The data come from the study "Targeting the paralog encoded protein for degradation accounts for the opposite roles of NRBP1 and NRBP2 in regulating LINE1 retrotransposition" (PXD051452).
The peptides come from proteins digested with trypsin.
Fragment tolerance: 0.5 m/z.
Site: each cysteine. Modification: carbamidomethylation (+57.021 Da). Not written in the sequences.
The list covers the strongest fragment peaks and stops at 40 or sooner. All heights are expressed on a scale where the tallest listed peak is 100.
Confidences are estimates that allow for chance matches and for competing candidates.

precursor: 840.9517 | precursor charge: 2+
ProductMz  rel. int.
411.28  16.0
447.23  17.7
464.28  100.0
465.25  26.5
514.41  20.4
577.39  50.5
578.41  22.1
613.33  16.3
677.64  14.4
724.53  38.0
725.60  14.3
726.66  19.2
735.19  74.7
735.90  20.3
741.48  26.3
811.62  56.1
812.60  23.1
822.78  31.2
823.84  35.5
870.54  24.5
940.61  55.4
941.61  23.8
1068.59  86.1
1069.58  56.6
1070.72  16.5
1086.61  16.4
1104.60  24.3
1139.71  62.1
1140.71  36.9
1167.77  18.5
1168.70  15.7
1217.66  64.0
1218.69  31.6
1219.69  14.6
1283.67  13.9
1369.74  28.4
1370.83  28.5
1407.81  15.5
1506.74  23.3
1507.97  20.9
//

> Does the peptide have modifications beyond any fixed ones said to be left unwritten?
Yes. Modification entry: oxidation to kynurenine on W12.

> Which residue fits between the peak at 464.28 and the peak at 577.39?
Spacing 113.11 -> leucine or isoleucine (L/I), residue mass 113.08.

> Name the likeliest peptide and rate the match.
{"VIVSDVQESFIW(kyn)VR": "90%"}

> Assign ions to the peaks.
464.28  y3
1068.59  y8
735.19  y12²⁺
1217.66  b11
1069.58  y8 13C
811.62  y6
940.61  y7
577.39  y4
724.53  y5
1218.69  b11 13C
1370.83  y11 13C
1369.74  y11
465.25  y3 13C
741.48  b7
870.54  b8
1104.60  b10
941.61  y7 13C
1506.74  b13
812.60  y6 13C
578.41  y4 13C
514.41  b5
1167.77  y9
447.23  y3-NH3
1086.61  b10-H2O
613.33  b6
1168.70  y9 13C
1407.81  b12
725.60  y5 13C